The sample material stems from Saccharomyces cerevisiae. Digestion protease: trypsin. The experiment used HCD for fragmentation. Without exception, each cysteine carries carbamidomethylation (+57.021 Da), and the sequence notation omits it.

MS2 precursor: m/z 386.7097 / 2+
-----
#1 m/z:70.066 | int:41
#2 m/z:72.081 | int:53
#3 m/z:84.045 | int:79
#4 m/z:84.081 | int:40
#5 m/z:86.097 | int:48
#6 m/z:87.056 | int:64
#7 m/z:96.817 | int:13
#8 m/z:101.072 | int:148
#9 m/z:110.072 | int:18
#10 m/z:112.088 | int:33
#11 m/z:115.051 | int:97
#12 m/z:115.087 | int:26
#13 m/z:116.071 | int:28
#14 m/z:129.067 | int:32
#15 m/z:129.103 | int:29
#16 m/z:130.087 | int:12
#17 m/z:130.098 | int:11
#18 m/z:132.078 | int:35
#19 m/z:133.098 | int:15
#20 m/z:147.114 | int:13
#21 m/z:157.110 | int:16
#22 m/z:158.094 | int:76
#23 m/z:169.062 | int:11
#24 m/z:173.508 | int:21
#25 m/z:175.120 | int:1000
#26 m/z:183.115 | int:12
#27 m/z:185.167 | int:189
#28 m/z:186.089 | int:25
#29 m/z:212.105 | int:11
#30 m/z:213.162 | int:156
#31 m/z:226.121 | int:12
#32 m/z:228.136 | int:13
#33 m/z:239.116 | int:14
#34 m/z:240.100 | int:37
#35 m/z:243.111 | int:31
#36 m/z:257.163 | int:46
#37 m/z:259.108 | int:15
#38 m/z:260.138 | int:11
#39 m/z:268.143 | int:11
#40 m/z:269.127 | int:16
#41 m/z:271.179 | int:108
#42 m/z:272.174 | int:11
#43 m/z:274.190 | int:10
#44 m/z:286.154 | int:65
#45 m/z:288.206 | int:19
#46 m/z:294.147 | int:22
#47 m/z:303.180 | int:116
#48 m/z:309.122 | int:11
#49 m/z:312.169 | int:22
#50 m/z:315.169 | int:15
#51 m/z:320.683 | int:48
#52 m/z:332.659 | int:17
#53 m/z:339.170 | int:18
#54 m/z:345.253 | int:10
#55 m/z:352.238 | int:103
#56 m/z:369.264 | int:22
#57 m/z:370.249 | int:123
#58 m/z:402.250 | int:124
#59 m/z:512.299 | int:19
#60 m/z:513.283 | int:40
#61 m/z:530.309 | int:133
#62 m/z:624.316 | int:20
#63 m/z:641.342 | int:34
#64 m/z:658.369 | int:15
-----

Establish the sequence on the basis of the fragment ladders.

The 2+ precursor at m/z 386.7097 corresponds to a neutral mass of 771.405 Da.

y-ion ladder, read starting at the C-terminus, from H2O plus a proton (19.018):
y1 175.120: +156.102 = R
y2 303.180: +128.060 = Q
y3 402.250: +99.070 = V
y4 530.309: +128.059 = Q
y5 658.369: +128.060 = Q
Between the last y ion and the whole peptide (MH+): 114.04 = tentatively N, or G + G

b-ion ladder, read starting at the N-terminus, from a single proton (1.007):
b(n) 115.051: +114.044 = tentatively N, or G + G
b(n) 243.111: +128.060 = Q

These singly charged ions give only part of the sequence: [gap 114.044]QQVQR.

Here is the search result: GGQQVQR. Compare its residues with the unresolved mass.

GG accounts for the 114.044 gap (calc. 114.043).
Peptide mass: 771.399 Da (calculated).

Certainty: 99%
Labelled peaks:
mz,ion
175.120,y1
303.180,y2
402.250,y3
530.309,y4
658.369,y5
115.051,b2
243.111,b3
157.110,y1-18
158.094,y1-17
286.154,y2-17
512.299,y4-18
513.283,y4-17
641.342,y5-17
87.056,a2
186.089,int. GQ
228.136,int. QV
72.081,imm. V
84.045,imm. Q-17
101.072,imm. Q
112.088,imm. R-17